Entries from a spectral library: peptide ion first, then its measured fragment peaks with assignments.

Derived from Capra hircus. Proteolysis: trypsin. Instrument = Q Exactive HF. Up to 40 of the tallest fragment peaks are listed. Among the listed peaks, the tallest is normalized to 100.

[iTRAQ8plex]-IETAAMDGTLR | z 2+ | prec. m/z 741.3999
104.053 5 Imm-M
141.091 7
145.100 10
147.109 15
158.093 7 y1-NH3
159.104 5
163.111 6
175.119 38 y1
201.182 18
203.184 12
219.192 7
271.176 10 y2-NH3
304.226 7
305.209 11
390.298 8 a1
418.293 30 b1
428.262 5 y4-H2O
429.246 5 y4-NH3
446.272 100 y4
544.272 5 y5-NH3
547.335 13 b2
561.299 8 y5
648.386 7 b3
692.338 8 y6
719.418 9 b4
763.375 12 y7
790.458 12 b5
834.414 13 y8
935.461 26 y9
1036.526 5 b7
1046.495 8 y10-H2O
1064.504 38 y10
1074.488 5
1133.560 5
1177.589 58
1263.606 7
1321.682 5
1335.680 8
1339.689 8
1341.692 5
Confidence in the match: near certain